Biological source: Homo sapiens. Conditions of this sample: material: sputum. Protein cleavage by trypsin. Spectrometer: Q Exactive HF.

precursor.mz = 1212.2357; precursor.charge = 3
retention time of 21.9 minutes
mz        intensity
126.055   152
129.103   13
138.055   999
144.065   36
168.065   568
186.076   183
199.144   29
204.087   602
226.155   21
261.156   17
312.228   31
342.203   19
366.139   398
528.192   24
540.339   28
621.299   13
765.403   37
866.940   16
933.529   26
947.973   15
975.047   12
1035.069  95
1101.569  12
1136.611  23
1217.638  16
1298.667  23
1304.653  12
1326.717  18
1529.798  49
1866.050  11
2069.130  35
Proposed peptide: VVLLDPKPVANVTC[+57.0215]VNK with an N-glycan of about 1769 Da, composition not settled
How sure: very likely
Neutral mass: 3633.685 Da
Peak assignments:
261.156  y2
621.299  y5
1101.569  y10
1326.717  y12
199.144  b2
312.228  b3
540.339  b5
129.103  y1-H2O
138.055  HexNAc fragment oxonium
144.065  HexNAc fragment oxonium
168.065  HexNAc-2H2O oxonium
186.076  HexNAc-H2O oxonium
204.087  HexNAc oxonium
366.139  HexHexNAc oxonium
528.192  Hex2HexNAc oxonium
933.529  Y0^2
1035.069  Y1^2
1136.611  Y2^2
1217.638  Y3^2
1298.667  Y4^2
1866.050  Y0
2069.130  Y1
226.155  int(PK)
342.203  int(LLD)